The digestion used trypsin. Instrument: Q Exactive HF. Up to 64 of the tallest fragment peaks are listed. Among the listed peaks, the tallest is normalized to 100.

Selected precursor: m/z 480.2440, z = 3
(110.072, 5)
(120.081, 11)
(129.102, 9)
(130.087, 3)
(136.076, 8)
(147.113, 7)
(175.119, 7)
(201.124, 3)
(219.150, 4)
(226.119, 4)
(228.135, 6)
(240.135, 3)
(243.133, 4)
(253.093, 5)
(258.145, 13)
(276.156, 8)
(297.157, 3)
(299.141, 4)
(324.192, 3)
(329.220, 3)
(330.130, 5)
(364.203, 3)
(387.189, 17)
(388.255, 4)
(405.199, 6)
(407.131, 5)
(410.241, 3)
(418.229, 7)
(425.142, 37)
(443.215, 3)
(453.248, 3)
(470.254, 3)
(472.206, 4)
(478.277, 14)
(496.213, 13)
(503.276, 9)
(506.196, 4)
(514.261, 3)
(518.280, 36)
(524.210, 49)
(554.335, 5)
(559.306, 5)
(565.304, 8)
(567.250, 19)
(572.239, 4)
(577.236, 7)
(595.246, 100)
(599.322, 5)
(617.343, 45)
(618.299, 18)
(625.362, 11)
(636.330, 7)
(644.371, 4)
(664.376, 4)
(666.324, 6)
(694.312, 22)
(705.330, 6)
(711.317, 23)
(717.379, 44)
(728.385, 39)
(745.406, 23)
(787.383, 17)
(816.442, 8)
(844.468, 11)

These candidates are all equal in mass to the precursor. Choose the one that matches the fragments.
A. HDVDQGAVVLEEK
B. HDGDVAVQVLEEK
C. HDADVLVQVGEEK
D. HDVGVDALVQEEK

Option B, HDGDVAVQVLEEK.

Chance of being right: 99%
Ions assigned: Imm-H 110.072 | y1-18 129.102 | y1-17 130.087 | y1 147.113 | internal-VQ 228.135 | internal-LE 243.133 | b2 253.093 | y2-18 258.145 | y2 276.156 | y6-18(2+) 364.203 | y3-18 387.189 | y3 405.199 | b4-18 407.131 | b4 425.142 | a5 496.213 | b5-18 506.196 | y4 518.280 | b5 524.210 | y10(2+) 565.304 | a6 567.250 | b6-18 577.236 | b6 595.246 | y5 617.343 | a7 666.324 | b7 694.312 | y6-17 728.385 | y6 745.406 | y7 844.468